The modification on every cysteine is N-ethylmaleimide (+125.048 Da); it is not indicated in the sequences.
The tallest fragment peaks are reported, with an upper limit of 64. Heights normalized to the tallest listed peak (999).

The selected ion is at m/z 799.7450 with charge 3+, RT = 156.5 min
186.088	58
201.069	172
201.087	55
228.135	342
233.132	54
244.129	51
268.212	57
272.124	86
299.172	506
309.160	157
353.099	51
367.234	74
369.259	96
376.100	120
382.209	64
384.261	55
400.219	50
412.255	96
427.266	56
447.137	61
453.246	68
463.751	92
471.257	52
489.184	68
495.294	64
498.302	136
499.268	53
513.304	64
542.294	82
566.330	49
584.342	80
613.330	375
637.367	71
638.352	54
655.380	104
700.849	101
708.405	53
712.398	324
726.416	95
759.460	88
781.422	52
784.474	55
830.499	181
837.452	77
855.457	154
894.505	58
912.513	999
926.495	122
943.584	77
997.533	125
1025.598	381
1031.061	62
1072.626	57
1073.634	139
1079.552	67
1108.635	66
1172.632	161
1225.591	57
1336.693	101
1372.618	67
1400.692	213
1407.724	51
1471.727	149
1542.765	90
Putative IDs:
1) INALTAAAEAACM(+15.99)ILSVDETIK(+8.01) [0.99]
Precursor error: +3.1 ppm | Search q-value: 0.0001 | Protein match: T-complex protein 1 subunit eta (CCT7, Q9VHL2) | Protein positions: 499-520 | Residues whose order the peaks leave open: I1-N2, I21-K22
Fragment matches: y2 268.212; y3 369.259; y4 498.302; y5 613.330; y6 712.398; y7^2 400.219; y8 912.513; y9 1025.598; y10 1172.632; y11 1400.692; y11^2 700.849; y12 1471.727; y13 1542.765; b2 228.135; b3 299.172; b4 412.255; b5 513.304; b6 584.342; b7 655.380; b8 726.416; b9 855.457; b10 926.495; b11 997.533; b12 1225.591; b13 1372.618; y7-H2O 781.422; y8-H2O 894.505; y10-CH4SO 1108.635; y11-CH4SO 1336.693; y12-CH4SO 1407.724; b5-H2O 495.294; b6-H2O 566.330; b7-H2O 637.367; b7-NH3 638.352; b8-H2O 708.405; b9-H2O 837.452; a4 384.261; int NA 186.088; int AE 201.087; int TAA 244.129; int AAE 272.124; int CM(+15.99) 376.100; int ACM(+15.99) 447.137; int CM(+15.99)I 489.184

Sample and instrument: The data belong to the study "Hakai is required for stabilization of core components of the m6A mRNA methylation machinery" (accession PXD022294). Sample from Drosophila melanogaster. The protease used was trypsin. The instrument was Q Exactive Plus, and the fragmentation method was HCD.